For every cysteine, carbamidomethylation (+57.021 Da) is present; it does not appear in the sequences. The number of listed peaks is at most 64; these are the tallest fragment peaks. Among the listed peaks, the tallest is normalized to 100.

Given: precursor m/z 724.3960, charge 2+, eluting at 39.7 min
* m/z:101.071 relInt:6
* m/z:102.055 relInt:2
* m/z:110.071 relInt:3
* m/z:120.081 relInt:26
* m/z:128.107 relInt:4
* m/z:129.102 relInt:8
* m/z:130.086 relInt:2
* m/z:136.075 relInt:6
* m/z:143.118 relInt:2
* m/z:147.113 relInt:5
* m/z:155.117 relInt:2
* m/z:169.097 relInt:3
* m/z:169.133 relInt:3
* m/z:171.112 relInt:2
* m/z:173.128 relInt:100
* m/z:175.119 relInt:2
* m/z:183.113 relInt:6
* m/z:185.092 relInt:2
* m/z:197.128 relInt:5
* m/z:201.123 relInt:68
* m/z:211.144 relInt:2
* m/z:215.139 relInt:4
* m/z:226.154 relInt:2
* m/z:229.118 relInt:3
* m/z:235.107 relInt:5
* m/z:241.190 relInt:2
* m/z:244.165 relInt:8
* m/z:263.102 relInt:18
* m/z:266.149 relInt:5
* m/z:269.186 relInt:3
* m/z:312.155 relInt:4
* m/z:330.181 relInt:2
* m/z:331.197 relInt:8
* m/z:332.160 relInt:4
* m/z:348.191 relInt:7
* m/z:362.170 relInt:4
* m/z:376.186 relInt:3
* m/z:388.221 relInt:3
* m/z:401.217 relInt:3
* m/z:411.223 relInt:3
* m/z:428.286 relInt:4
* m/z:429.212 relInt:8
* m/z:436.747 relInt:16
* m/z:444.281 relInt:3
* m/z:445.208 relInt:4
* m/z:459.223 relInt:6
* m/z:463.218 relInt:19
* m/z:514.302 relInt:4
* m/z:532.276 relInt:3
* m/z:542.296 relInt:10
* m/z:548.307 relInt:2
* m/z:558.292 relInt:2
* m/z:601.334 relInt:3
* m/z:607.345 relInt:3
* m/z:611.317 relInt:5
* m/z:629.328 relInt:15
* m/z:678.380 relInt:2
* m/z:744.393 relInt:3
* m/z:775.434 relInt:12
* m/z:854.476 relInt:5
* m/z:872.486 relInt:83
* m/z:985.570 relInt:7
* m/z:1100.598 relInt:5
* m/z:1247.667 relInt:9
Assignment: TVFDIPPAYLSPK
Confidence: 0.99
PTMs: none; Precursor error: +1.1 ppm; Intensity explained: 87%; Cleavages seen: 11 of 12; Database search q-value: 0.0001; Protein: Meso-diaminopimelate D-dehydrogenase (ddh, A3DDX7); Species: Acetivibrio thermocellus; Residues whose order the peaks leave open: T1-V2
Fragment ions:
| m/z | ion |
|---|---|
| 147.113 | y1 |
| 244.165 | y2 |
| 331.197 | y3 |
| 444.281 | y4 |
| 607.345 | y5 |
| 678.380 | y6 |
| 775.434 | y7 |
| 388.221 | y7²⁺ |
| 872.486 | y8 |
| 436.747 | y8²⁺ |
| 985.570 | y9 |
| 1100.598 | y10 |
| 1247.667 | y11 |
| 201.123 | b2 |
| 348.191 | b3 |
| 463.218 | b4 |
| 129.102 | y1-H2O |
| 130.086 | y1-NH3 |
| 226.154 | y2-H2O |
| 854.476 | y8-H2O |
| 183.113 | b2-H2O |
| 330.181 | b3-H2O |
| 445.208 | b4-H2O |
| 558.292 | b5-H2O |
| 173.128 | a2 |
| 169.097 | internal PA |
| 185.092 | internal SP |
| 211.144 | internal IP |
| 229.118 | internal DI |
| 235.107 | internal AY |
| 263.102 | internal FD |
| 266.149 | internal PPA |
| 332.160 | internal PAY |
| 362.170 | internal VFD |
| 376.186 | internal FDI |
| 429.212 | internal PPAY |
| 532.276 | internal PAYLS |
| 542.296 | internal PPAYL |
| 629.328 | internal PPAYLS |
| 120.081 | F immonium |
| 136.075 | Y immonium |

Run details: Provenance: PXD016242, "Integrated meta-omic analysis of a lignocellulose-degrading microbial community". Recorded for this sample: organism: SEM1b microbial consortium (Ruminiclostridium thermocellum, Coprothermobacter proteolyticus, Methanothermobacter thermautotrophicus and others); material: cells from culture; medium: spruce cellulose medium; time: 13 h. The peptides come from proteins digested with trypsin. Instrument and fragmentation method: Q Exactive, HCD.